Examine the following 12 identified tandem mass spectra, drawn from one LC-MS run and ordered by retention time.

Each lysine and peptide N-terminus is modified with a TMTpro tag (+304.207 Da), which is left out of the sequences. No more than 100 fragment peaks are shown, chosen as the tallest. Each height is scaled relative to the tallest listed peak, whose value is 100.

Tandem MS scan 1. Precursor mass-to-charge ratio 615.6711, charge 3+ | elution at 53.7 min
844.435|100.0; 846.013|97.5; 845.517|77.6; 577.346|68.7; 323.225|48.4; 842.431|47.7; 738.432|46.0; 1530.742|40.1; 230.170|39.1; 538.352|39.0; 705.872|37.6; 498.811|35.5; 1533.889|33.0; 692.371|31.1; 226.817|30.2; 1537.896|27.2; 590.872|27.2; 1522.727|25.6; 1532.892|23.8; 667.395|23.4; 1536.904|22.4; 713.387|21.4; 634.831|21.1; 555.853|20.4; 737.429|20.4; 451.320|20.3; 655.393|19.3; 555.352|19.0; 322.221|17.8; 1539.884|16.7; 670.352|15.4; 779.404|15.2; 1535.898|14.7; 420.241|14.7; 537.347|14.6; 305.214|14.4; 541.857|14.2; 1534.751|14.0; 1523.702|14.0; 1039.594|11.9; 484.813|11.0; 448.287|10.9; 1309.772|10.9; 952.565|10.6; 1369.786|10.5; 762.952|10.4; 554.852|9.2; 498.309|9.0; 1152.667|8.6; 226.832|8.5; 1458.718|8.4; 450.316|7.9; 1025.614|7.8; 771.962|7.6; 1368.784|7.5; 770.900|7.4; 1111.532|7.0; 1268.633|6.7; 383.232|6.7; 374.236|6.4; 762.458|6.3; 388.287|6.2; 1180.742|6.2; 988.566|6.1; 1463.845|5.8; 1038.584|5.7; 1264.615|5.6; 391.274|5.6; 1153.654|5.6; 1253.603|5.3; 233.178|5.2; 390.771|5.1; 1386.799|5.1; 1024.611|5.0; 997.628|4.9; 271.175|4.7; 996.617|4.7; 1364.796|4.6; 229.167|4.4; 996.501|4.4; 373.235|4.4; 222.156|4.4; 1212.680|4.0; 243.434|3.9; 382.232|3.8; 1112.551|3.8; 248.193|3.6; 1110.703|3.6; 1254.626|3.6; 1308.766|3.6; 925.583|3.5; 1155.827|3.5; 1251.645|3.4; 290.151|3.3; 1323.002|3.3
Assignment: DEGKDDAAFLR (near certain)
Matched intensity: 16%; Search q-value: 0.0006; Species: Bdellovibrio bacteriovorus; Measured neutral mass: 1843.991 Da
Fragment assignments:
577.346	y5
692.371	y6 +D
713.387	y10²⁺
420.241	b1 +D
634.831	b6²⁺
670.352	b7²⁺ +A
705.872	b8²⁺ +A
779.404	b9²⁺ +F
271.175	y2-NH3
1251.645	b6-NH3
770.900	b9-NH3²⁺
305.214	cleaved tag

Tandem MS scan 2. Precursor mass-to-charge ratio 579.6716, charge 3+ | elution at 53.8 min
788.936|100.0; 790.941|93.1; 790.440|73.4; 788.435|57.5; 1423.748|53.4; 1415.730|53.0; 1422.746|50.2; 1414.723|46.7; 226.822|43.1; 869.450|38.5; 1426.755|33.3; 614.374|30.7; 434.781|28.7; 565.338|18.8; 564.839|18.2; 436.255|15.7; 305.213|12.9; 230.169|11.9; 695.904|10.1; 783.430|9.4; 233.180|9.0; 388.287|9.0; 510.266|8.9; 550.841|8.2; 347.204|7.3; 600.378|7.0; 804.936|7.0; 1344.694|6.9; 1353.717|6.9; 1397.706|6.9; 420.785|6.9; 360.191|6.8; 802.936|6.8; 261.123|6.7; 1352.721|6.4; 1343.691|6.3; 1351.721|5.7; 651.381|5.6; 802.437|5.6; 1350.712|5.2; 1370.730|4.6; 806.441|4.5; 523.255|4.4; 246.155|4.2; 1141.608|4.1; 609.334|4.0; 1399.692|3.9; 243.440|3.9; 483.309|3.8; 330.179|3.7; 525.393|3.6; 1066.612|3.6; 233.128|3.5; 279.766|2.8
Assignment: MKPYVYTAR (near certain)
Matched intensity: 21%; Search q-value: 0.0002; Species: Bdellovibrio bacteriovorus; Measured neutral mass: 1735.993 Da
Fragment assignments:
246.155	y2 +AR
347.204	y3 +T
510.266	y4 +Y
609.334	y5 +V
869.450	y7 +PY
651.381	y8²⁺ +K
436.255	b1 +M
434.781	b2²⁺ +K
483.309	b3²⁺ +P
564.839	b4²⁺ +Y
614.374	b5²⁺ +V
695.904	b6²⁺ +Y
330.179	y3-NH3
305.213	cleaved tag
565.338	b4²⁺ M+1

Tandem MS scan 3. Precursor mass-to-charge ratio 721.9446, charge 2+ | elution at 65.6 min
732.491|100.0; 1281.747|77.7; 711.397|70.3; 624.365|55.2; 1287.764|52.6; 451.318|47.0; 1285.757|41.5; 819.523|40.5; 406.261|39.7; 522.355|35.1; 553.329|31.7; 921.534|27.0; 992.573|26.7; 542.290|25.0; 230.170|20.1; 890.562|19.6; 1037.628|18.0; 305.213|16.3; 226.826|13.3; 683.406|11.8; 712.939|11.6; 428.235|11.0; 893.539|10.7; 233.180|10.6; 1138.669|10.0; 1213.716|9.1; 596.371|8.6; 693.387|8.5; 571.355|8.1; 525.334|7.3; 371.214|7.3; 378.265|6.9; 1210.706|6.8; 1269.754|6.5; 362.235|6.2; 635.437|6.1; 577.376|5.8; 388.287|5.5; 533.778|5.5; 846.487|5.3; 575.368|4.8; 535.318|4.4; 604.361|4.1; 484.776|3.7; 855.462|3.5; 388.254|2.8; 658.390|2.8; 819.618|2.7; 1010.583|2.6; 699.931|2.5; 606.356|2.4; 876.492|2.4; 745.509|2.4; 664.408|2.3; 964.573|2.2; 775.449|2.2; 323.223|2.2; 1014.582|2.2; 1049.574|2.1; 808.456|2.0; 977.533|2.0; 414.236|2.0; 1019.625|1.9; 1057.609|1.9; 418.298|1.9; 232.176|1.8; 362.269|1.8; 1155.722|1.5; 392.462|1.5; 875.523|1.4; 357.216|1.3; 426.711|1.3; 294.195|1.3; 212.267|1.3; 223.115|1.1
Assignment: TFASPLAK (near certain)
Matched intensity: 61%; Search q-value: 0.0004; Species: Bdellovibrio bacteriovorus; Measured neutral mass: 1441.875 Da
Fragment assignments:
451.318	y1 +K
522.355	y2 +A
635.437	y3 +L
732.491	y4 +P
819.523	y5 +S
890.562	y6 +A
1037.628	y7 +F
406.261	b1 +T
553.329	b2 +F
624.365	b3 +A
711.397	b4 +S
808.456	b5 +P
921.534	b6 +L
992.573	b7 +A
1019.625	y7-H2O
535.318	b2-H2O
606.356	b3-H2O
693.387	b4-H2O
378.265	a1
525.334	a2
596.371	a3
683.406	a4
893.539	a6
964.573	a7
712.939	prec-H2O²⁺
305.213	cleaved tag

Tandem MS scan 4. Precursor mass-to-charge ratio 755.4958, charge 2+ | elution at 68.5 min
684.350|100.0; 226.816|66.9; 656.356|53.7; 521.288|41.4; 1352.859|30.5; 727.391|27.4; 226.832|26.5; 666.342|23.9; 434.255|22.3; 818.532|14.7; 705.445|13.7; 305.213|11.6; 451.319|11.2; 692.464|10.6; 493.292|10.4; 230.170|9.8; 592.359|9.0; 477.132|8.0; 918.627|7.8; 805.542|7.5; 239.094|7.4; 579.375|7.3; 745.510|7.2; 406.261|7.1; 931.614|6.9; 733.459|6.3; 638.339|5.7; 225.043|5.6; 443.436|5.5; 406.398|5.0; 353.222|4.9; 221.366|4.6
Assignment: STVILIQK (near certain)
Matched intensity: 19%; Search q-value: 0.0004; Species: Bdellovibrio bacteriovorus; Measured neutral mass: 1508.977 Da
Fragment assignments:
451.319	y1 +K
579.375	y2 +Q
692.464	y3 +I
805.542	y4 +L
918.627	y5 +I
493.292	b2 +ST
592.359	b3 +V
705.445	b4 +I
818.532	b5 +L
931.614	b6 +I
305.213	cleaved tag

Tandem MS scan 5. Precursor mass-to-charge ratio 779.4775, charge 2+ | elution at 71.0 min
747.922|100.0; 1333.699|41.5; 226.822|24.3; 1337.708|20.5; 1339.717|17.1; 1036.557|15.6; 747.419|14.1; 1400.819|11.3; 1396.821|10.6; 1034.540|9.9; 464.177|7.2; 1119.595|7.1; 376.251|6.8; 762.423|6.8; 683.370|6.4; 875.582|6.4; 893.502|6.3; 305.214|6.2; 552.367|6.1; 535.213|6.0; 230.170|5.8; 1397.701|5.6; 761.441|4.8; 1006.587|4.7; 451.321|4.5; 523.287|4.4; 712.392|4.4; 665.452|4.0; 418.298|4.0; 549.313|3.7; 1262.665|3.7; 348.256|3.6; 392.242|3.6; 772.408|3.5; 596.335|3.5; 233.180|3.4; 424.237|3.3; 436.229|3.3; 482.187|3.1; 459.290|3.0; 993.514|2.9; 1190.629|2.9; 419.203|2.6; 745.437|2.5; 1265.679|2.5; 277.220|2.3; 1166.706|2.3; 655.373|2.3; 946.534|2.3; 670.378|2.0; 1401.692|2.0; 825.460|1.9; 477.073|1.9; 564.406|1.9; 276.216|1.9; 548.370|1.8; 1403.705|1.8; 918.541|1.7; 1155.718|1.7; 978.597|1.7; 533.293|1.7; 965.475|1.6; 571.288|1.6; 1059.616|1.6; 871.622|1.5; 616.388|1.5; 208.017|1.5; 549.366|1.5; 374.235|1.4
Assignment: SFGSPLITK (very likely)
Matched intensity: 12%; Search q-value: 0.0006; Species: Bdellovibrio bacteriovorus; Measured neutral mass: 1556.940 Da
Fragment assignments:
451.321	y1 +K
552.367	y2 +T
665.452	y3 +I
875.582	y5 +PL
1166.706	y8 +FGS
392.242	b1 +S
596.335	b3 +FG
683.370	b4 +S
893.502	b6 +PL
1006.587	b7 +I
655.373	a4
978.597	a7
305.214	cleaved tag
Looks chimeric with: AM[+15.9949]PNLYIGFGR (2+), giving y4 436.229, b2 523.287, y5 549.313, y7 825.460, y9 1036.557

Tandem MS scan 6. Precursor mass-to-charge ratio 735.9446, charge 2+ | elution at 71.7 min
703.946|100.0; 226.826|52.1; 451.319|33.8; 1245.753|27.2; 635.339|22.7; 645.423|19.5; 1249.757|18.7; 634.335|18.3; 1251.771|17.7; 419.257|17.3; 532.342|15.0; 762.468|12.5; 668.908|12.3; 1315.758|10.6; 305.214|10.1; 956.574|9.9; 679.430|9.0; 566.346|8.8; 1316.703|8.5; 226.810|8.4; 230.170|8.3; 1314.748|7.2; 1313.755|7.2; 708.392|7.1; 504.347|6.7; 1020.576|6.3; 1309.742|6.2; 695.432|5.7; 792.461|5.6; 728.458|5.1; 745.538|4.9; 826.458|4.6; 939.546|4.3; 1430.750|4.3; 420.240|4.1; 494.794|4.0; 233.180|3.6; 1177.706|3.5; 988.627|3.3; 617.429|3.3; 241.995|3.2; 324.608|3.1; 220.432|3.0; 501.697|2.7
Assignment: NLLM[+15.9949]LDK (near certain)
Matched intensity: 49%; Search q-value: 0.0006; Species: Bdellovibrio bacteriovorus; Measured neutral mass: 1469.875 Da
Fragment assignments:
451.319	y1 +K
566.346	y2 +D
679.430	y3 +L
826.458	y4 +M[+15.9949]
939.546	y5 +L
419.257	b1 +N
532.342	b2 +L
645.423	b3 +L
792.461	b4 +M[+15.9949]
1020.576	b6 +LD
762.468	y4-CH4SO
728.458	b4-CH4SO
956.574	b6-CH4SO
504.347	a2
617.429	a3
703.946	prec-CH4SO²⁺
305.214	cleaved tag

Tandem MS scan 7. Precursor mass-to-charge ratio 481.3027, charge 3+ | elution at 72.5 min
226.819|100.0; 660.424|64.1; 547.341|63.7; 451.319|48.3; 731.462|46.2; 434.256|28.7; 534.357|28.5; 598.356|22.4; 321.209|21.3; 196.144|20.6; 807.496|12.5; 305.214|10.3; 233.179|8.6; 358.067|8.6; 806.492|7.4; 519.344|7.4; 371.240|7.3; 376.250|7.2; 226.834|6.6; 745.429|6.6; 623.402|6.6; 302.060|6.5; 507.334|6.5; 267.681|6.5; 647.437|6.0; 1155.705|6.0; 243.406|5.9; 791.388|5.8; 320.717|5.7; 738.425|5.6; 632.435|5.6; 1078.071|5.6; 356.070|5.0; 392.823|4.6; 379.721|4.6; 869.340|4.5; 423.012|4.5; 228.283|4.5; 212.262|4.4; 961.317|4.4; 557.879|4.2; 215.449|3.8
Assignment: ELLALM[+15.9949]K (near certain)
Matched intensity: 52%; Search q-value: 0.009; Species: Bdellovibrio bacteriovorus; Measured neutral mass: 1440.886 Da
Fragment assignments:
451.319	y1 +K
598.356	y2 +M[+15.9949]
434.256	b1 +E
547.341	b2 +L
660.424	b3 +L
731.462	b4 +A
534.357	y2-CH4SO
647.437	y3-CH4SO
519.344	a2
632.435	a3
305.214	cleaved tag

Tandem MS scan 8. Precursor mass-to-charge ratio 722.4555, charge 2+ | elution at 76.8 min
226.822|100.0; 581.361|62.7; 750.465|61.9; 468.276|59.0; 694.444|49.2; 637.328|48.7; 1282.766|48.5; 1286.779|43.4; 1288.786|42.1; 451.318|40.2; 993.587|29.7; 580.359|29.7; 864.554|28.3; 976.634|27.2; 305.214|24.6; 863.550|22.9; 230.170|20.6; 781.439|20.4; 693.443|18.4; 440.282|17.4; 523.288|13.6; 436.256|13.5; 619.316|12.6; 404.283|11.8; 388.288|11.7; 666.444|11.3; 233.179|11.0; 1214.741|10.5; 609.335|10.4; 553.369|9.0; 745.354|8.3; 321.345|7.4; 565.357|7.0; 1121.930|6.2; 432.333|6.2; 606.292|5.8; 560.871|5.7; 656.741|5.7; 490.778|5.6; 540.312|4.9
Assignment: YLIGLEK (near certain)
Matched intensity: 51%; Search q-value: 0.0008; Species: Bdellovibrio bacteriovorus; Measured neutral mass: 1442.896 Da
Fragment assignments:
451.318	y1 +K
580.359	y2 +E
693.443	y3 +L
750.465	y4 +G
863.550	y5 +I
976.634	y6 +L
468.276	b1 +Y
581.361	b2 +L
694.444	b3 +I
864.554	b5 +GL
993.587	b6 +E
440.282	a1
553.369	a2
666.444	a3
305.214	cleaved tag

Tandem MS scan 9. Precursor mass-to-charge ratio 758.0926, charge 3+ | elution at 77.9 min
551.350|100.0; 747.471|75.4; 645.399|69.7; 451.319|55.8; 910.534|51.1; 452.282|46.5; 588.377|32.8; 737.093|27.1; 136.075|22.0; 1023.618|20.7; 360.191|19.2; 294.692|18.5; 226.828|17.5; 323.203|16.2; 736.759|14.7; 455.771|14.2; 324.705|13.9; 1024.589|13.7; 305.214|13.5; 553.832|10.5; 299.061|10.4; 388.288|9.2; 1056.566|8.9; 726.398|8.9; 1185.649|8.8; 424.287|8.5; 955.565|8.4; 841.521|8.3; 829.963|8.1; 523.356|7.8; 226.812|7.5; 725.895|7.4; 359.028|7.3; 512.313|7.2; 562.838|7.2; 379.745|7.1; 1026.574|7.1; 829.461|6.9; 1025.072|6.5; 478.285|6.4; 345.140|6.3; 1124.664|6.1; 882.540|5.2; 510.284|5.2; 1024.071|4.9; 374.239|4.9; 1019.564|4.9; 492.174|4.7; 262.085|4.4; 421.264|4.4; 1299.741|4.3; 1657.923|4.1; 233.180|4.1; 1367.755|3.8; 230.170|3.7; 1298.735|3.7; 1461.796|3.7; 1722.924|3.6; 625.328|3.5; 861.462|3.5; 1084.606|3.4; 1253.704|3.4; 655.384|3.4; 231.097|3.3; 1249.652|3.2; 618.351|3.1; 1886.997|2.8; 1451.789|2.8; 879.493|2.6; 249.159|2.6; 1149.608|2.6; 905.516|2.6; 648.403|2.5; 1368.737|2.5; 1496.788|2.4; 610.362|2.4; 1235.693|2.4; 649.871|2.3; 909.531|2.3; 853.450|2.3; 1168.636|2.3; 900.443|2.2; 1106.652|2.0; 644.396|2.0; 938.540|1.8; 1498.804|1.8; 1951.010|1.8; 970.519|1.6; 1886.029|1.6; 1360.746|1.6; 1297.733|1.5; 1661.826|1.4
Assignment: FVPVYITENM[+15.9949]IGHK (near certain)
Matched intensity: 76%; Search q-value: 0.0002; Species: Bdellovibrio bacteriovorus; Measured neutral mass: 2271.256 Da
Fragment assignments:
451.319	y1 +K
588.377	y2 +H
294.692	y2²⁺
645.399	y3 +G
323.203	y3²⁺
379.745	y4²⁺ +I
905.516	y5 +M[+15.9949]
1019.564	y6 +N
510.284	y6²⁺
1249.652	y8 +TE
625.328	y8²⁺
861.462	y12²⁺
452.282	b1 +F
551.350	b2 +V
648.403	b3 +P
747.471	b4 +V
910.534	b5 +Y
1023.618	b6 +I
1124.664	b7 +T
1253.704	b8 +E
1367.755	b9 +N
841.521	y5-CH4SO
955.565	y6-CH4SO
478.285	y6-CH4SO²⁺
1084.606	y7-CH4SO
1185.649	y8-CH4SO
1298.735	y9-CH4SO
1461.796	y10-CH4SO
1657.923	y12-CH4SO
829.461	y12-CH4SO²⁺
1106.652	b7-H2O
1235.693	b8-H2O
424.287	a1
523.356	a2
882.540	a5
736.759	prec-CH4SO³⁺
231.097	internal TE
262.085	internal NM[+15.9949]
345.140	internal TEN
360.191	internal PVY
492.174	internal TENM[+15.9949]
136.075	immonium Y
305.214	cleaved tag
737.093	prec-CH4SO³⁺ M+1
829.963	y12-CH4SO²⁺ M+1
1299.741	y9-CH4SO M+1

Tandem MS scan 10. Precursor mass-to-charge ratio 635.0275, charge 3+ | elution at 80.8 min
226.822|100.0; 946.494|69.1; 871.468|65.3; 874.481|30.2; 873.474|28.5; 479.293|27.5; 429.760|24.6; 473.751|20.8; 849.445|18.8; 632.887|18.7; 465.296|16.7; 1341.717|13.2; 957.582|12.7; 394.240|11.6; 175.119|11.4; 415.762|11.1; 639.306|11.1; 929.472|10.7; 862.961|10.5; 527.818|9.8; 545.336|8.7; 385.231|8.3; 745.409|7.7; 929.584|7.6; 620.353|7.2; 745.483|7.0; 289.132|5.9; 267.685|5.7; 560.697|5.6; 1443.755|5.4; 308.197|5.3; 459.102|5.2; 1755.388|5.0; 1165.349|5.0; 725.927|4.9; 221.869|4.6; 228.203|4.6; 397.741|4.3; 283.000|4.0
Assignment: RTPQAVPPIWFMR (near certain)
Matched intensity: 47%; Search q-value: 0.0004; Species: Bdellovibrio bacteriovorus; Measured neutral mass: 1902.061 Da
Fragment assignments:
175.119	y1 +R
639.306	y4 +WFM
849.445	y6 +PI
946.494	y7 +P
473.751	y7²⁺
1341.717	y11
394.240	b4²⁺
429.760	b5²⁺ +A
957.582	b6 +V
479.293	b6²⁺
527.818	b7²⁺ +P
632.887	b9²⁺ +PI
725.927	b10²⁺ +W
289.132	y2-NH3
929.472	y7-NH3
545.336	b2-NH3
385.231	b4-H2O²⁺
929.584	a6
308.197	internal PPI

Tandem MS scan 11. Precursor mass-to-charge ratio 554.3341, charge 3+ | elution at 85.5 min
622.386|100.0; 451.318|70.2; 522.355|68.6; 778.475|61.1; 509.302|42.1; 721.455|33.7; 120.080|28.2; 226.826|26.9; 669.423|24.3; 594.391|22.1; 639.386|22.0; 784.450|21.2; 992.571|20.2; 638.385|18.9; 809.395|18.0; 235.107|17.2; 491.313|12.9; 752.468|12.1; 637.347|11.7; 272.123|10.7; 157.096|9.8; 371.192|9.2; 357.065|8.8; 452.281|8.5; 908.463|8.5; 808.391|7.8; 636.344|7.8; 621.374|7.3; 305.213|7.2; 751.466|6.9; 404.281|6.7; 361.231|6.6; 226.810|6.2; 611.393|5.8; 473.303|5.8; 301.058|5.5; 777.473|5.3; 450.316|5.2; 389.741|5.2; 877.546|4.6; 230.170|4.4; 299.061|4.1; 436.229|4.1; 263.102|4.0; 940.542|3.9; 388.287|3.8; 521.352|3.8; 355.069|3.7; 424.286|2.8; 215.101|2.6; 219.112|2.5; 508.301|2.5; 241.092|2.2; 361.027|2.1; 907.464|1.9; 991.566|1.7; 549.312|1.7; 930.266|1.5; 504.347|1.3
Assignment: FGIVGVDFAK (near certain)
Matched intensity: 69%; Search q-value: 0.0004; Species: Bdellovibrio bacteriovorus; Measured neutral mass: 1659.980 Da
Fragment assignments:
451.318	y1 +K
522.355	y2 +A
669.423	y3 +F
784.450	y4 +D
940.542	y6 +GV
452.281	b1 +F
509.302	b2 +G
622.386	b3 +I
721.455	b4 +V
778.475	b5 +G
877.546	b6 +V
992.571	b7 +D
504.347	y2-H2O
424.286	a1
594.391	a3
157.096	internal VG
215.101	internal VD
219.112	internal FA
235.107	internal DF-CO
263.102	internal DF
272.123	internal GVD
371.192	internal VGVD
120.080	immonium F
305.213	cleaved tag
Looks chimeric with: VSFIVGDSLNFR (3+), giving y3 436.229, b2 491.313, y4 549.312, y5 636.344, b3 638.385, b4 751.466, y7 808.391, y8 907.464

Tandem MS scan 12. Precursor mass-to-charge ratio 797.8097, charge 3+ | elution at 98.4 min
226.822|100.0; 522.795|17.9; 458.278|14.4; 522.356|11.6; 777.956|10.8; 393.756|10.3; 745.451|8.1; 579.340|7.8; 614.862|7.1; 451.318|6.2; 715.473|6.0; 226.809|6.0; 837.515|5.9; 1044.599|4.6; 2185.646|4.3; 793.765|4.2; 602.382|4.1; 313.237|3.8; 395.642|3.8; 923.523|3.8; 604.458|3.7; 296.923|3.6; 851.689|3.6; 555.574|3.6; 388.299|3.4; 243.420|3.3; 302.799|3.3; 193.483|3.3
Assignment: TPVLAEELAVNLMAIAK (very likely)
Matched intensity: 14%; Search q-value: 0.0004; Species: Bdellovibrio bacteriovorus; Measured neutral mass: 2390.407 Da
Fragment assignments:
451.318	y1 +K
522.356	y2 +A
837.515	y5 +MAI
602.382	b3 +TPV
715.473	b4 +L
1044.599	b7 +AEE

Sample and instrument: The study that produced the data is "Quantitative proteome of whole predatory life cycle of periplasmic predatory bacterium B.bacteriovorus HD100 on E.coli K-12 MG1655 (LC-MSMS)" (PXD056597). Organism(s): Bdellovibrio bacteriovorus HD100. Experimental condition: strain: HD100 and K-12 MG1655; material: cell pellet; genotype: wild type; medium: Ca/HEPES buffer. Peptides were generated by digestion with trypsin. The experiment used Orbitrap Fusion Lumos as its mass spectrometer.